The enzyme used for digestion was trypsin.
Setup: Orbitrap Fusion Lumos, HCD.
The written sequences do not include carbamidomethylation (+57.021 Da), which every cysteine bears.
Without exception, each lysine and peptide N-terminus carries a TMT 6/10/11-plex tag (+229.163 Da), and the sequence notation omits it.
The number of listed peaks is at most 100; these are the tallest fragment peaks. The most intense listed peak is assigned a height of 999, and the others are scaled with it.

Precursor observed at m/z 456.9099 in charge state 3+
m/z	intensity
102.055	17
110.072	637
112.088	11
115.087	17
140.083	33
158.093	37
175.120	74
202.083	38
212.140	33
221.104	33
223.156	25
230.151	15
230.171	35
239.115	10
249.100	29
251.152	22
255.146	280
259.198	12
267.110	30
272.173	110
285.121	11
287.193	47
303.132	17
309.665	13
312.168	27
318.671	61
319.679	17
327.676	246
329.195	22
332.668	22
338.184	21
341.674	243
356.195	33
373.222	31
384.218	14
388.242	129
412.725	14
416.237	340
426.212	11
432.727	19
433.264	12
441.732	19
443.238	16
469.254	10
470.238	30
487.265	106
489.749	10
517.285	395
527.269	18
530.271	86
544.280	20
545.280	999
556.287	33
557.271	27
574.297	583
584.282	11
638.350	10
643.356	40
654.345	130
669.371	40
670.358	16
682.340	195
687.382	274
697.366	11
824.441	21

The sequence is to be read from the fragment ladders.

The precursor has m/z 456.9099 and charge 3+, which gives a neutral mass of 1367.708 Da.

Take water plus a proton (19.018) as the start and read the y series from the C-terminus:
y1 175.120: +156.102 = R
y2 272.173: +97.053 = P
y3 373.222: +101.049 = T
y4 487.265: +114.043 = N
y5 574.297: +87.032 = S
y6 687.382: +113.085 = L/I
y7 824.441: +137.059 = H
From the end of the y ladder to the whole peptide (MH+): 544.27 = a gap consistent with E + W, after taking off the terminal +229.16

Reading from the N-terminal end, the b series starts at a proton (1.007):
b1 287.193: +286.186 = G with the terminal +229.16
b2 416.237: +129.044 = E
b3 545.280: +129.043 = E
b4 682.340: +137.060 = H

The matched sequence, GEEHLSNTPR, has a theoretical mass of 1367.700 Da. The ladders do not distinguish L from I.

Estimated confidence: almost certain, 99%
Interpreted peaks:
* 175.12 = y1 +R
* 272.17 = y2 +P
* 373.22 = y3 +T
* 487.27 = y4 +N
* 574.30 = y5 +S
* 687.38 = y6 +L
* 824.44 = y7 +H
* 412.73 = y7++
* 287.19 = b1 +G
* 416.24 = b2 +E
* 545.28 = b3 +E
* 682.34 = b4 +H
* 341.67 = b4++
* 441.73 = b6++ +LS
* 158.09 = y1-NH3
* 255.15 = y2-NH3
* 356.20 = y3-NH3
* 469.25 = y4-H2O
* 470.24 = y4-NH3
* 556.29 = y5-H2O
* 557.27 = y5-NH3
* 669.37 = y6-H2O
* 670.36 = y6-NH3
* 527.27 = b3-H2O
* 332.67 = b4-H2O++
* 432.73 = b6-H2O++
* 489.75 = b7-H2O++
* 259.20 = a1
* 388.24 = a2
* 517.29 = a3
* 654.35 = a4
* 202.08 = SN internal
* 223.16 = HL-CO internal
* 239.12 = EH-CO internal
* 249.10 = EH-H2O internal
* 251.15 = HL internal
* 267.11 = EH internal
* 285.12 = SNT-H2O internal
* 303.13 = SNT internal
* 338.18 = HLS internal
* 102.06 = Imm-E
* 110.07 = Imm-H
* 112.09 = Imm-R-NH3
* 230.17 = tag ion